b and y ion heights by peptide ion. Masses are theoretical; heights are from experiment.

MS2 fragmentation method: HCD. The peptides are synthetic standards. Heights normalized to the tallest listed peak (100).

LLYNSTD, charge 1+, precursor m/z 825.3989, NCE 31
227.175 100 b_2
235.092 31 y_2
322.124 21 y_3
390.239 24 b_3
436.167 13 y_4
504.282 8 b_4
591.314 11 b_5
599.231 16 y_5

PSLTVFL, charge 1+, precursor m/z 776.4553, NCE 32
185.092 38 b_2
279.170 30 y_2
298.176 55 b_3
399.224 100 b_4
498.292 31 b_5
645.361 14 b_6

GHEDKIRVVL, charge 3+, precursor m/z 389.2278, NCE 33
132.102 40 y_1
195.088 100 b_2
231.170 4 y_2
324.130 25 b_3
364.263 2 y_6(2+)
418.722 77 b_7(2+)
439.157 17 b_4
468.257 21 b_8(2+)
486.340 28 y_4
517.791 5 b_9(2+)
567.252 4 b_5
599.424 20 y_5
680.336 2 b_6
727.519 2 y_6
836.437 3 b_7
842.546 1 y_7
935.506 1 b_8

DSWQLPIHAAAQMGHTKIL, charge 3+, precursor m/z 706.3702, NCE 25
132.102 12 y_1
245.186 6 y_2
389.146 12 b_3
517.204 25 b_4
630.288 12 b_5
639.343 44 y_12(2+)
744.411 100 y_14(2+)
799.449 12 y_7
800.953 50 y_15(2+)
864.983 31 y_16(2+)
936.962 12 b_17(2+)
958.022 12 y_17(2+)

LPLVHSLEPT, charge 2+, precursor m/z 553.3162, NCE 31
120.066 12 y_1
211.144 9 b_2
217.118 100 y_2
324.228 2 b_3
346.161 1 y_3
423.297 2 b_4
445.261 4 b_8(2+)
493.787 3 b_9(2+)
496.774 5 y_9(2+)
560.355 4 b_5
647.388 6 b_6
760.472 4 b_7
889.514 26 b_8
895.488 3 y_8
992.541 2 y_9